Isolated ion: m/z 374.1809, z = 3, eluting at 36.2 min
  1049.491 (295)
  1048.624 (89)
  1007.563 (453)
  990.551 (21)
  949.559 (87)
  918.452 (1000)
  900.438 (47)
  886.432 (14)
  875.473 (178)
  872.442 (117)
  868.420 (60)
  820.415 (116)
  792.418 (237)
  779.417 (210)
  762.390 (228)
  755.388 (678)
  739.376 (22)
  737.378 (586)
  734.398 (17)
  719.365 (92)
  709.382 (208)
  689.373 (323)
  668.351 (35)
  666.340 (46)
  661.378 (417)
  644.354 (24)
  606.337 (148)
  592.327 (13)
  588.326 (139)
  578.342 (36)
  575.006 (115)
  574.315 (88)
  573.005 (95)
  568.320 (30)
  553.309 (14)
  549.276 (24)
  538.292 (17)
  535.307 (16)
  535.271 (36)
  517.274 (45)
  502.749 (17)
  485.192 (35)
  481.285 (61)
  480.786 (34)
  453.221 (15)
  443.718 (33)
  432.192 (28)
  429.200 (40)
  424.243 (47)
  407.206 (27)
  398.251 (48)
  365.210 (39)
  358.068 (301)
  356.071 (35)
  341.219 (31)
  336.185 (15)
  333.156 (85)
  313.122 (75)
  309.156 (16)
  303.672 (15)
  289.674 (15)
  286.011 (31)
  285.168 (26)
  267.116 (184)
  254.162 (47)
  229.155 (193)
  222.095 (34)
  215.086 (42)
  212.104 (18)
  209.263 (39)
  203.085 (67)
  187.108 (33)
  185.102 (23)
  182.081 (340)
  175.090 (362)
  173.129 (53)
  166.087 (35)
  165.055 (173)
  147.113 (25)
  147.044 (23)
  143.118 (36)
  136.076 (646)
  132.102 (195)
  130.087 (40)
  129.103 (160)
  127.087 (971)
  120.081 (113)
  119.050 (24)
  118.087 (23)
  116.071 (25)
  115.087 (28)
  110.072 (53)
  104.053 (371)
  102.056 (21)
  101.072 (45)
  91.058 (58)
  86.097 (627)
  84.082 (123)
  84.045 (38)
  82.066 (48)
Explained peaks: 182.081 is y1 +Y, 313.122 is y2 +M, 668.351 is y5 +RKA, 755.388 is y6 +S, 918.452 is y7 +Y, 1049.491 is y8 +M, 203.085 is b2 +AM, 737.378 is b6, 900.438 is y7-H2O, 719.365 is b6-H2O, 175.090 is a2, 709.382 is a6, 407.206 is int YSR, 84.082 is immonium K-NH3, 104.053 is immonium M, 136.076 is immonium Y
First choice: AMYSRKAMY (confidence 0.99)
Modified residues: none; Chemical formula: C49H77N13O13S2; Mass error: +0.3 ppm; Share of listed intensity explained: 39%; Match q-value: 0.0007; Taxon: Homo sapiens

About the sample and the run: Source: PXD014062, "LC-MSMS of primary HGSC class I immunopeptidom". Organism of origin: Homo sapiens. The peptides were analyzed without enzymatic digestion. Measured on Q Exactive HF.